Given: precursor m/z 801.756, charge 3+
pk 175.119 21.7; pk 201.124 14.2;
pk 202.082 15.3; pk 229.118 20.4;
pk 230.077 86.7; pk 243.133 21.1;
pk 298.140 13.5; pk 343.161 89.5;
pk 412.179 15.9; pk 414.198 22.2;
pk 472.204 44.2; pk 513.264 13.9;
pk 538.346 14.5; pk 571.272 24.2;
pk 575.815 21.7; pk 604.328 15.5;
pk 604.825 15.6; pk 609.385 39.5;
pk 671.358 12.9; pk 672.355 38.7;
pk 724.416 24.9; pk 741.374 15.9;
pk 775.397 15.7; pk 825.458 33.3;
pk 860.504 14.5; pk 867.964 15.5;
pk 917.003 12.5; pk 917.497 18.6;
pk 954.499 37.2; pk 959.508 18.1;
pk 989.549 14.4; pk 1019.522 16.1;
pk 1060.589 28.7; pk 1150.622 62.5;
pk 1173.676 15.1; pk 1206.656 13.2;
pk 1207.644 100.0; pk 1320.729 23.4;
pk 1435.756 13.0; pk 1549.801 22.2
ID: NDIEVVAINDLGPVETN(deam)AHLLR [99%]
Chemical formula: C104H171N29O36
Matched intensity: 79%
Cleavages seen: 16 of 21
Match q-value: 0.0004
Taxon: Paracoccus denitrificans
Measured neutral mass: 2402.246 Da
Residues whose order the peaks leave open: N1-D2, V6-A7, P13-V14, H19-L21
Explained peaks: 175.119 y1 | 538.346 y4 | 609.385 y5 | 724.416 y6 | 825.458 y7 | 954.499 y8 | 1150.622 y10 | 575.815 y10^2 | 1207.644 y11 | 604.328 y11^2 | 1320.729 y12 | 1435.756 y13 | 1549.801 y14 | 775.397 y14^2 | 917.003 y17^2 | 230.077 b2 | 343.161 b3 | 472.204 b4 | 571.272 b5 | 741.374 b7 | 202.082 a2 | 201.124 internal DI-CO | 229.118 internal DI | 243.133 internal IE | 414.198 internal AIND | 604.825 y11^2 13C | 917.497 y17^2 13C

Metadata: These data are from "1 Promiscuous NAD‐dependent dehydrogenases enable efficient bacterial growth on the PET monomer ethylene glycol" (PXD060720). The sample material stems from Paracoccus denitrificans SD1. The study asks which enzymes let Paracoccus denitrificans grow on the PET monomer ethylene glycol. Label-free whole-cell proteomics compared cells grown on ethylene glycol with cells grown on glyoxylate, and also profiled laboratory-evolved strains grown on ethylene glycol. Enzyme used for proteolysis: trypsin. Tandem mass spectra were obtained on Orbitrap Exploris 480 by means of HCD fragmentation.